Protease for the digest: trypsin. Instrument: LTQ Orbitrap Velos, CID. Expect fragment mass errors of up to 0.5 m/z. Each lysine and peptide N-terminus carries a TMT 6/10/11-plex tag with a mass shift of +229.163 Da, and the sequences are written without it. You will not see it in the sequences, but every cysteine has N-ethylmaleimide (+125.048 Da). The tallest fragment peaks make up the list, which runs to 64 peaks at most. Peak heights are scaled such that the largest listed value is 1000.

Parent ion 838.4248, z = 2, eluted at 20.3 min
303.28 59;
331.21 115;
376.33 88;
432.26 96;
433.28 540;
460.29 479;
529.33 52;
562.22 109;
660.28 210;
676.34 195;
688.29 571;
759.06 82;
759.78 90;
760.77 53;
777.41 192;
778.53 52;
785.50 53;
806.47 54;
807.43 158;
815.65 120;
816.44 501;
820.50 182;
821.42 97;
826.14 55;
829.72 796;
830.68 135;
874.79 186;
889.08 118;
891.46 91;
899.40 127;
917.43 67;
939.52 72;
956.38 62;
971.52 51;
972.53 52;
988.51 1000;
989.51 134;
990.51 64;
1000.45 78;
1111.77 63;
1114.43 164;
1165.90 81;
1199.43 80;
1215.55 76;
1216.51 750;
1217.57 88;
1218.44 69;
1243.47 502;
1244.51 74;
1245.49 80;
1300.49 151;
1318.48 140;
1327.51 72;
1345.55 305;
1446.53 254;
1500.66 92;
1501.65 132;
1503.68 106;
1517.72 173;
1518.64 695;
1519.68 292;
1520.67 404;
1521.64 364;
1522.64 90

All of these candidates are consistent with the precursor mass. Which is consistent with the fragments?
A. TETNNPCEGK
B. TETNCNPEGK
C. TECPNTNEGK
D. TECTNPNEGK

Answer: C

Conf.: 0.99
Identified fragments: 376.33 y1+, 433.28 y2+, 562.22 y3+, 676.34 y4+, 777.41 y5+, 891.46 y6+, 988.51 y7+, 1216.51 y8+, 1345.55 y9+, 331.21 b1+, 460.29 b2+, 688.29 b3+, 785.50 b4+, 899.40 b5+, 1000.45 b6+, 1114.43 b7+, 1243.47 b8+, 1300.49 b9+, 971.52 y7-NH3+, 1199.43 y8-NH3+, 1327.51 y9-H2O+, 303.28 a1+, 432.26 a2+, 660.28 a3+, 972.53 a6+, 1215.55 a8+, 829.72 p-H2O++, 778.53 y5+ 13C, 989.51 y7+ 13C, 1217.57 y8+ 13C, 1244.51 b8+ 13C